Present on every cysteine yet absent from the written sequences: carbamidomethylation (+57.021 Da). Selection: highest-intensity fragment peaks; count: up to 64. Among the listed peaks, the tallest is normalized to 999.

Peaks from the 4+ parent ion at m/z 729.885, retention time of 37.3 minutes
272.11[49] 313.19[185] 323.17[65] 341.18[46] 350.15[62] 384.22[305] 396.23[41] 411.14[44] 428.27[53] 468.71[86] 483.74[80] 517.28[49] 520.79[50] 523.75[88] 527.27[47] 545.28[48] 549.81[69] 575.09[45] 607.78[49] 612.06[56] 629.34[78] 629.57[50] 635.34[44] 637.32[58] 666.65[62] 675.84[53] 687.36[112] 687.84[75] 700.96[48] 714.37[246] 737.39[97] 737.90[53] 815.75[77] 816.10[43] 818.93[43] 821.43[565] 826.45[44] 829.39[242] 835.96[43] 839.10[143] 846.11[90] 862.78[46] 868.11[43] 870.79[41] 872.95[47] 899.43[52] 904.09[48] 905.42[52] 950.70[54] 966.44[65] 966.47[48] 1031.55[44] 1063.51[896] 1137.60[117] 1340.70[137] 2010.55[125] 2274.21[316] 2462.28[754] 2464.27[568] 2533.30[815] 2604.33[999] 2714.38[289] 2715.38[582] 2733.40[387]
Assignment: ALQAAGMTITTIRDVTPIPHN[+0.9840]GCRPPK [confident, 99%]
Explained intensity: 67%
Backbone bonds with an ion: 13 of 26
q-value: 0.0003
Precursor neutral mass: 2915.511 Da
Peaks accounted for: b3+ 313.19 | b4+ 384.22 | y8++ 483.74 | y9-NH3++ 523.75 | y11++ 637.32 | y18+++ 687.36 | y12++ 687.84 | y6+ 714.37 | y13++ 737.39 | y22+++ 821.43 | y7+ 829.39 | y15++ 872.95 | y8+ 966.47 | y9+ 1063.51 | y20++ 1137.60 | y20+ 2274.21 | y22+ 2462.28 | y23+ 2533.30 | y24+ 2604.33 | y25-H2O+ 2714.38 | y25-NH3+ 2715.38

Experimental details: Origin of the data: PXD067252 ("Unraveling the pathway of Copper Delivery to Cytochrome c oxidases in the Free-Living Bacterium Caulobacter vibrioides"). Sample from Caulobacter vibrioides NA1000. Sample details: strain: NA1000; material: whole cells. The protein sample was treated with trypsin for digestion. Acquired on timsTOF Pro.